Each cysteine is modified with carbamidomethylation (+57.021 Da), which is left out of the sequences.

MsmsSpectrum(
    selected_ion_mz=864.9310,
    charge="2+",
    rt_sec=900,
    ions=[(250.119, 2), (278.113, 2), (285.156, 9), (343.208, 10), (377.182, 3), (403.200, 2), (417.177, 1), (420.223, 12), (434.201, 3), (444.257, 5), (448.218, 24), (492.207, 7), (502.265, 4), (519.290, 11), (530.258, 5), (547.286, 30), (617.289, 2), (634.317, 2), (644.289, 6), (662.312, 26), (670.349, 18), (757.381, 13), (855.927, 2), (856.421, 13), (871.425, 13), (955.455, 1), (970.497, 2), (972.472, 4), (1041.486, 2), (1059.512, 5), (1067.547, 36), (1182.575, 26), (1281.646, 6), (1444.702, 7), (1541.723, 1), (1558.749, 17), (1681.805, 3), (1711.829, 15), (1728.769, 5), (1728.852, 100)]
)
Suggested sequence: GINYVDPVNSPETPAR
ID confidence: secure, 99%
Alternative assignments: none
PTMs: none
Molecular formula: C75H117N21O26
Monoisotopic mass: 1727.8479 Da
What each peak is:
  250.12 int. NY-CO
  278.11 int. NY
  285.16 b3
  343.21 y3
  377.18 int. NYV
  420.22 a4
  444.26 y4
  448.22 b4
  492.21 int. NYVD
  519.29 a5
  530.26 b5-NH3
  547.29 b5
  634.32 a6
  662.31 b6
  670.35 y6
  757.38 y7
  855.93 precursor-H2O++
  856.42 precursor-NH3++
  871.43 y8
  955.46 b9-NH3
  970.50 y9
  972.47 b9
  1059.51 b10
  1067.55 y10
  1182.58 y11
  1281.65 y12
  1444.70 y13
  1541.72 y14-NH3
  1558.75 y14
  1728.85 precursor

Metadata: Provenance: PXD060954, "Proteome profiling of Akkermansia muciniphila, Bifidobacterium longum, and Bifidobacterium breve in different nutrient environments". Organism(s): Akkermansia muciniphila ATCC BAA-835. The proteins had been digested by trypsin. Note that the instrument was timsTOF Pro.